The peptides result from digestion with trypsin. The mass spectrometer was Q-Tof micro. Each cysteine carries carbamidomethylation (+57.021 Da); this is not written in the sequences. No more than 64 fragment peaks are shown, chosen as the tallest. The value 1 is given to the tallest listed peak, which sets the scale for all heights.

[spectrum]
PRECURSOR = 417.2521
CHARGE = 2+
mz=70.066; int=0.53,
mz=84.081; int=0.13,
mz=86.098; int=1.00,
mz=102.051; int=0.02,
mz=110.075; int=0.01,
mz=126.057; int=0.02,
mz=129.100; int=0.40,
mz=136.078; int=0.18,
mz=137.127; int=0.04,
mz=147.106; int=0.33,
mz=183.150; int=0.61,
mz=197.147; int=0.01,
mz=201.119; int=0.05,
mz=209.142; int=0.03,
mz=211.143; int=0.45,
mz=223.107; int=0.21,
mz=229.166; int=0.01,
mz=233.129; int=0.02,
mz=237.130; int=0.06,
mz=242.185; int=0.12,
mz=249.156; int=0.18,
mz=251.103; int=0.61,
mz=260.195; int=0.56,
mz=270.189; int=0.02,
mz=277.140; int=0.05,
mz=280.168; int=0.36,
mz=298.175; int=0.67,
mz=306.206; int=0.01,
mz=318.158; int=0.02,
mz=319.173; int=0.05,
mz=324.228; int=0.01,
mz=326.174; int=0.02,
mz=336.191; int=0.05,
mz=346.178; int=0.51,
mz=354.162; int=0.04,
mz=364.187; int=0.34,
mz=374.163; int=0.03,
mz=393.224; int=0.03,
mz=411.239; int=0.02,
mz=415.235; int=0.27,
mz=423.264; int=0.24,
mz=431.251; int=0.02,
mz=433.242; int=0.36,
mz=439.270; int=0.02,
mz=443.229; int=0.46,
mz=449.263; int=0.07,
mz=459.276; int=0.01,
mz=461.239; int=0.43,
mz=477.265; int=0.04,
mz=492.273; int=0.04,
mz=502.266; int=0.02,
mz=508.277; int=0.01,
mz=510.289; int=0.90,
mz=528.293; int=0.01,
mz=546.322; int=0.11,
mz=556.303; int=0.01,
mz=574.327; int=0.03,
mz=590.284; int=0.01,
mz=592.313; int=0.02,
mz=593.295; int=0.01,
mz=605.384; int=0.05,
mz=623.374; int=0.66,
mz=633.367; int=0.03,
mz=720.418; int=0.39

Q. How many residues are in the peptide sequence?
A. It contains 7 residues.

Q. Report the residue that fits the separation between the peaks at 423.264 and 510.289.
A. That is a gap of 87.025, so it matches serine (S) (residue mass 87.032).

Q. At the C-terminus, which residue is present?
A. K, lysine.

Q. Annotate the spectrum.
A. [(260.20, "y2"), (423.26, "y3"), (510.29, "y4"), (623.37, "y5"), (720.42, "y6"), (211.14, "b2"), (324.23, "b3"), (574.33, "b5"), (129.10, "y1-H2O"), (242.19, "y2-H2O"), (492.27, "y4-H2O"), (556.30, "b5-H2O"), (183.15, "a2"), (546.32, "a5"), (201.12, "internal IS"), (223.11, "internal SY-CO"), (251.10, "internal SY"), (280.17, "internal PIS-H2O"), (298.18, "internal PIS"), (346.18, "internal ISY-H2O"), (364.19, "internal ISY"), (461.24, "internal PISY"), (477.27, "internal ISYI"), (70.07, "P immonium"), (84.08, "K-NH3 immonium"), (86.10, "L/I immonium"), (136.08, "Y immonium")]

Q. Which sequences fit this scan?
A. IPISYIK
Probability correct: 0.98

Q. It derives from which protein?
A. Ribulose bisphosphate carboxylase large chain (rbcL, O20347), residues 132 to 138; number of other genes with the same peptide: 3.

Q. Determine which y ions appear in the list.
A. y2, y3, y4, y5 and y6.